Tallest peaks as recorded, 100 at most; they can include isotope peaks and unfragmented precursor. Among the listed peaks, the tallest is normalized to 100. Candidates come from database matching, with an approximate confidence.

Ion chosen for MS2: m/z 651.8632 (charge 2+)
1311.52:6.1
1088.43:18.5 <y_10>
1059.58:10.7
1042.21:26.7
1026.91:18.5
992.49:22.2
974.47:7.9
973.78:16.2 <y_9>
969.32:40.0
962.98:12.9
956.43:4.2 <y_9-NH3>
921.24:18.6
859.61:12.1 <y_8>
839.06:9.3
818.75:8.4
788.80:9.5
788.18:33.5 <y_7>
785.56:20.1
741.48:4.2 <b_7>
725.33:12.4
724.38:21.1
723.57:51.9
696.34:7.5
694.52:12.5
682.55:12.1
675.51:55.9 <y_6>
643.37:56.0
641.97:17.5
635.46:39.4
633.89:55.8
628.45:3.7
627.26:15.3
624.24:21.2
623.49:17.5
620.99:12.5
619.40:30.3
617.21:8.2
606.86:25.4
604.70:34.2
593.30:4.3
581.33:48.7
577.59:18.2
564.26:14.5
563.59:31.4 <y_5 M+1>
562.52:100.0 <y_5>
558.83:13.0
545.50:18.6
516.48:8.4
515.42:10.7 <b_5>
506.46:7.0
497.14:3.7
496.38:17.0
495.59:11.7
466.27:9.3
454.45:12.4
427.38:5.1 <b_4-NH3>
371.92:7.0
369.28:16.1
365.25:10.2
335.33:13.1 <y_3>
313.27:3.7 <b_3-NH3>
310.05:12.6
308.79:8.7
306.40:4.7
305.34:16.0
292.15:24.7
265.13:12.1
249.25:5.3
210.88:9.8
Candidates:
- TLDNALLNLGMK | confident
Modified residues: none; Chemical formula: C56H99N15O18S; Theoretical neutral mass: 1301.7013 Da; Matched intensity: 24%; From protein: Alpha-1,4 glucan phosphorylase (M408DRAFT_15942, A0A0C3BAQ6); Residues: 124-135; Protein's organism: Serendipita vermifera; Order taken from the database: T1-L2, N8-L9, G10-K12

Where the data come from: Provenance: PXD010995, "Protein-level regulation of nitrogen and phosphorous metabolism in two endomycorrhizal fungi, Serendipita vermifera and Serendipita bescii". Organism: Serendipita vermifera MAFF 305830. Sample details: method: 2D LC-MS/MS, LTQ Orbitrap. Proteolytic enzyme: trypsin. Low-resolution MS/MS; allow 0.5 m/z on fragment masses.